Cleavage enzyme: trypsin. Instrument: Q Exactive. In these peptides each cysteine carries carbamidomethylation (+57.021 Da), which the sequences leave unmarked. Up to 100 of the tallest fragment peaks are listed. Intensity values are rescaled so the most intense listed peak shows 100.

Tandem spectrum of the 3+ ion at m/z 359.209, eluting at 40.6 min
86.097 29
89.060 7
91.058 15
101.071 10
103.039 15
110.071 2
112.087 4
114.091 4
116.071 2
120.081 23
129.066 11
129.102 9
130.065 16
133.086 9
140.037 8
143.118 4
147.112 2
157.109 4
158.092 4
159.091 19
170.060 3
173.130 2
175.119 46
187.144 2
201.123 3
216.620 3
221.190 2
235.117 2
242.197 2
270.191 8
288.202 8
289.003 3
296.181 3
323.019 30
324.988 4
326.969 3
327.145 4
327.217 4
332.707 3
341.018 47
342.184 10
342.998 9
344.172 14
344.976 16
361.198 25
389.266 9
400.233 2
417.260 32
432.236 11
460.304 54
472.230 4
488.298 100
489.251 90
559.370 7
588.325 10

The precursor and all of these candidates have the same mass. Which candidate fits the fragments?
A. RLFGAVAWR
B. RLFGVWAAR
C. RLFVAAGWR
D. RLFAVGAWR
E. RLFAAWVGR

Chosen: D (RLFAVGAWR). Matching b and y ions: 6 for A, 3 for B, 5 for C, 9 for D and 5 for E.

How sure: almost certain, 99%
Peak annotations: 86.10 = immonium L/I, 101.07 = internal GA-CO, 112.09 = immonium R-NH3, 120.08 = immonium F, 129.07 = internal GA, 157.11 = y1-H2O, 158.09 = y1-NH3, 159.09 = immonium W, 175.12 = y1, 216.62 = y3 2+, 242.20 = a2, 270.19 = b2, 344.17 = y2-NH3, 361.20 = y2, 389.27 = a3, 400.23 = b3-NH3, 417.26 = b3, 432.24 = y3, 460.30 = a4, 472.23 = y4-NH3, 488.30 = b4, 489.25 = y4, 588.33 = y5